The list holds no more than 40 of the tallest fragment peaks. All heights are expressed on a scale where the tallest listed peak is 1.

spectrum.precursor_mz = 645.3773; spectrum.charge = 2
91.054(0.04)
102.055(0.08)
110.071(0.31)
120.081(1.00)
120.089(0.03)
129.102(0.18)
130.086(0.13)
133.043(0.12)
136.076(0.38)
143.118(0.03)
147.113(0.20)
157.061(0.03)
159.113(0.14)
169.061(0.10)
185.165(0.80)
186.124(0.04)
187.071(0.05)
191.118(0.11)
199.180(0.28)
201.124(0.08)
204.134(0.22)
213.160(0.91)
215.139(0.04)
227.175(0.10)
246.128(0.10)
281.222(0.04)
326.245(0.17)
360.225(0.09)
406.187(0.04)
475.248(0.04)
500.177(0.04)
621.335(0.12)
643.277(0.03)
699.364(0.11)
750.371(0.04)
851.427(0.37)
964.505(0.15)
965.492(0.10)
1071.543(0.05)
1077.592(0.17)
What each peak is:
mz,ion
147.113,y1+
360.225,y3+
621.335,y5+
750.371,y6+
851.427,y7+
964.505,y8+
1077.592,y9+
213.160,b2+
326.245,b3+
129.102,y1-H2O+
130.086,y1-NH3+
185.165,a2+
199.180,int. II-CO
215.139,int. IT
227.175,int. II
102.055,imm(E)
120.081,imm(F)
Peptide: IVIITEFNNVK
Certainty: almost certain
PTMs: none | Monoisotopic mass: 1288.7391 Da | Share of listed intensity explained: 69% | Taxon: Helicobacter pylori | Observed mass: 1288.740 Da | Order not shown by the fragments: I1-V2, F7-N8, N9-V10

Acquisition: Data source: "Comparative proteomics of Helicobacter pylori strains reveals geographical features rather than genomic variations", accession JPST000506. Bacterial cell lysates digested with trypsin, with phosphopeptide analysis; LC-MS/MS on Q Exactive and TripleTOF 5600 instruments. The sample: organism: Helicobacter pylori. The peptides result from digestion with trypsin.